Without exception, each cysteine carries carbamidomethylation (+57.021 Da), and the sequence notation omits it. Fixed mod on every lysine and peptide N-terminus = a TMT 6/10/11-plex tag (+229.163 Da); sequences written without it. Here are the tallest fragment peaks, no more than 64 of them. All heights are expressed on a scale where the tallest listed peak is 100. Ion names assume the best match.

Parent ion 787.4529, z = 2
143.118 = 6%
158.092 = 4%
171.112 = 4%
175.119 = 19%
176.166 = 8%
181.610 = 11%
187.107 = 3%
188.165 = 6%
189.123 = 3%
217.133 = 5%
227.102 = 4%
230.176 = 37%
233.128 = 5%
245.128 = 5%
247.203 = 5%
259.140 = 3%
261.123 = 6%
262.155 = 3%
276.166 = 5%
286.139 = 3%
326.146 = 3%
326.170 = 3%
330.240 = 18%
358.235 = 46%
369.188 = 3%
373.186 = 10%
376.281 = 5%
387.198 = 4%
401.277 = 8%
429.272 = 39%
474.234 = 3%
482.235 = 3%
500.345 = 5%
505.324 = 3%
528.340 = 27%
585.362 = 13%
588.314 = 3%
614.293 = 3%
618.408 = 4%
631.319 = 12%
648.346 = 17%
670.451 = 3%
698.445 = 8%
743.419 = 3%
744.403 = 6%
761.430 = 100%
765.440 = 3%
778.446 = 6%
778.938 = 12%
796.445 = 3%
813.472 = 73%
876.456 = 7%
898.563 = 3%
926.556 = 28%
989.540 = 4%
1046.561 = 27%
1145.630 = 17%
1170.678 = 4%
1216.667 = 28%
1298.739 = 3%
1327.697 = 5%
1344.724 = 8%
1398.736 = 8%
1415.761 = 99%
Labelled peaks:
143.118: int. AV-CO
158.092: y1-NH3
171.112: int. AV
175.119: y1
217.133: int. PF-CO
245.128: int. PF
259.140: y2-NH3
276.166: y2
286.139: int. GLD
326.170: int. DLP
330.240: a1
358.235: b1
373.186: int. PFQ
387.198: y3-NH3
401.277: a2
429.272: b2
474.234: int. PFQT
500.345: a3
528.340: b3
585.362: b4
631.319: y5-NH3
648.346: y5
670.451: a5
698.445: b5
743.419: y6-H2O
744.403: y6-NH3
761.430: y6
778.446: p-H2O^2+
778.938: p-NH3^2+
796.445: b6-NH3
813.472: b6
876.456: y7
898.563: a7
926.556: b7
989.540: y8
1046.561: y9
1145.630: y10
1170.678: b9
1216.667: y11
1298.739: b10
Matches:
1. QAVGLDLPFQTR | firm
Calculated monoisotopic mass: 1572.8827 Da
Precursor mass error: +5.4 ppm
Intensity explained: 71%
Bond coverage: 10 of 11
Neutral mass: 1572.891 Da
Peptide ends: one end was not made by the enzyme
Residues the ladder does not order: P8-F9

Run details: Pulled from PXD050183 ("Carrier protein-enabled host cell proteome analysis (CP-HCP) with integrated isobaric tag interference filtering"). Origin (species): Escherichia coli. Digestion protease: trypsin. Instrument: Orbitrap Fusion; fragmentation: HCD.